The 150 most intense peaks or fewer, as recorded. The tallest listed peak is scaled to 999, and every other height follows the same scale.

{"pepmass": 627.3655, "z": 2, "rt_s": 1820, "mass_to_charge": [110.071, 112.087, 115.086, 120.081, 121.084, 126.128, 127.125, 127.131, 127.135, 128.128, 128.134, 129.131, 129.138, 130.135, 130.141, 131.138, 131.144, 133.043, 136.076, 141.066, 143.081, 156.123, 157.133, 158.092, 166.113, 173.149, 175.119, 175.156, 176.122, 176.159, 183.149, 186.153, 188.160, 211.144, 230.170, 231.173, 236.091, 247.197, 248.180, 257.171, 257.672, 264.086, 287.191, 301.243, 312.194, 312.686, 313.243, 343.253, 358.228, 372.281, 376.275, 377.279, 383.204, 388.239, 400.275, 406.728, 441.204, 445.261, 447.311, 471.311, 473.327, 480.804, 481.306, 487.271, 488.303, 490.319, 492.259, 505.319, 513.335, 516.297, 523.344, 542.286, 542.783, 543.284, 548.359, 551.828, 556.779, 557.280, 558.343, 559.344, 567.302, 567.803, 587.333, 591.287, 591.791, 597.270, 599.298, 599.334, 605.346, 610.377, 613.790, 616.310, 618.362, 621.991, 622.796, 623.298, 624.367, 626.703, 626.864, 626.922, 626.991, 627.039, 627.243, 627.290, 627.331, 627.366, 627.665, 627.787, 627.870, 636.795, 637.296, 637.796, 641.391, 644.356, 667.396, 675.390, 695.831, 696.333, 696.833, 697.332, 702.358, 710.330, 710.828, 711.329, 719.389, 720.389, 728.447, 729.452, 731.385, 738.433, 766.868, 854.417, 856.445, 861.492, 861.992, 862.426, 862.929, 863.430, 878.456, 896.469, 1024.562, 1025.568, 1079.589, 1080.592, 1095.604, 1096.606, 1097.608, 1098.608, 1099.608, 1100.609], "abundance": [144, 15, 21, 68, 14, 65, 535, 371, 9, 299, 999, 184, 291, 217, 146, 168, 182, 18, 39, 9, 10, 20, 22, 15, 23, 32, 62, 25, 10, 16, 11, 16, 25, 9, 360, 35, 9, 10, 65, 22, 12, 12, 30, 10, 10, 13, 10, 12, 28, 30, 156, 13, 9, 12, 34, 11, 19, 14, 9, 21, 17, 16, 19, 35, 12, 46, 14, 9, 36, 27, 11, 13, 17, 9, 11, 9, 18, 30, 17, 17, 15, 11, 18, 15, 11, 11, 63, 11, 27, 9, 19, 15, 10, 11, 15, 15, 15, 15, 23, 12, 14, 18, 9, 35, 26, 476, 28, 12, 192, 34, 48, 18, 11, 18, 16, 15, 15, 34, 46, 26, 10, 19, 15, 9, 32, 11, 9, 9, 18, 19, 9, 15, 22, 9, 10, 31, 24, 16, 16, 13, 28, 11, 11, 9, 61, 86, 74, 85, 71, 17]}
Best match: [TMT6plex]-GTGAAGSFK[TMT6plex] - 0.99
Elemental formula: C50[13C]8H94N12[15N]2O16; Theoretical neutral mass: 1252.7181 Da; Precursor error: -1.3 ppm; Matched intensity: 66%; Bonds covered: 8 of 8; Source protein: Histone H1.1 (H1-1, P43275)
Identified fragments: {"120.081": "F immonium", "121.084": "F immonium 13C", "126.128": "reporter", "127.125": "reporter", "127.131": "reporter", "127.135": "reporter", "128.128": "reporter", "128.134": "reporter", "129.131": "reporter", "129.138": "reporter", "130.135": "reporter", "130.141": "reporter", "131.138": "reporter", "131.144": "reporter", "230.170": "cleaved tag", "231.173": "cleaved tag 13C", "287.191": "b1", "376.275": "y1", "377.279": "y1 13C", "388.239": "b2", "445.261": "b3", "488.303": "a4", "516.297": "b4", "523.344": "y2", "587.333": "b5", "610.377": "y3", "618.362": "precursor-H2O²⁺", "627.366": "precursor²⁺", "627.870": "precursor²⁺ 13C", "644.356": "b6", "667.396": "y4", "731.385": "b7", "738.433": "y5", "878.456": "b8"}

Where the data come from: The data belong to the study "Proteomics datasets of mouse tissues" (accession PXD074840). Origin (species): Mus musculus. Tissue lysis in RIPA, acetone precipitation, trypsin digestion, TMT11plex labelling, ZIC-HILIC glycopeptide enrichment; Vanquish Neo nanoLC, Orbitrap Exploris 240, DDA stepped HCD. Recorded for this sample: strain: C57BL/6N; sex: male and female mixed in TMT set. Digestion enzyme: trypsin. Run on Orbitrap Exploris 240, fragmented with HCD.